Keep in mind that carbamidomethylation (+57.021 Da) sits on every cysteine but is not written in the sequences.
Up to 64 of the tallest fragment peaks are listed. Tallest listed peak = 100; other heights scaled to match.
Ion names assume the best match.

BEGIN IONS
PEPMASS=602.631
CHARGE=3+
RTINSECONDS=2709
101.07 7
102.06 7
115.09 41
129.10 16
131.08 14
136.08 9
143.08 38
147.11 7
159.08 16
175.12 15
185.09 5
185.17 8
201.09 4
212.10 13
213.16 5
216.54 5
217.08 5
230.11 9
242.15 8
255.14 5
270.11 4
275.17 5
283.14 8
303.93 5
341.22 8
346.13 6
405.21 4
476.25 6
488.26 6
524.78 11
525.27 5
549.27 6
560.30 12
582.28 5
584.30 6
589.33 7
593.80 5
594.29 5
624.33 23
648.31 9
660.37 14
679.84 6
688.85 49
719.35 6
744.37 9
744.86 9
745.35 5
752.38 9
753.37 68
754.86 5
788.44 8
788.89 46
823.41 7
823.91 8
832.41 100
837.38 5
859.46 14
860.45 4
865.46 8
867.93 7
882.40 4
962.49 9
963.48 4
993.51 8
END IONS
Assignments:
mz,ion
175.12,y1 +R
524.78,y8²⁺
560.30,y9²⁺ +A
624.33,y10²⁺ +Q
688.85,y11²⁺ +E
753.37,y12²⁺ +E
788.89,y13²⁺ +A
832.41,y14²⁺ +S
867.93,y15²⁺ +A
143.08,b2 +AA
230.11,b3 +S
679.84,y11-H2O²⁺
744.37,y12-H2O²⁺
744.86,y12-NH3²⁺
823.41,y14-H2O²⁺
212.10,b3-H2O
283.14,b4-H2O
115.09,a2
131.08,int AS-CO
159.08,int AS
201.09,int AE
101.07,immonium Q
102.06,immonium E
136.08,immonium Y
823.91,y14-H2O²⁺ iso1
Match: AASAEEQATIERNPYR (0.99)
PTMs: none | Molecular formula: C75H120N24O28 | Calculated monoisotopic mass: 1804.8704 Da | Explained intensity: 68% | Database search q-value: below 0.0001 | Source protein: Small ribosomal subunit protein uS7m (Mrps7, Q80X85) | Measured neutral mass: 1804.871 Da | Residues whose order the peaks leave open: T9-Y15

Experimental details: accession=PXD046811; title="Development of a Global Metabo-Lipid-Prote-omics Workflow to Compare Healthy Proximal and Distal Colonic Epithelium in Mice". The sample was prepared from Mus musculus. Experimental condition: genotype: wild type; health: healthy. Enzymatic digestion was performed using trypsin. Setup: Q Exactive HF-X, HCD.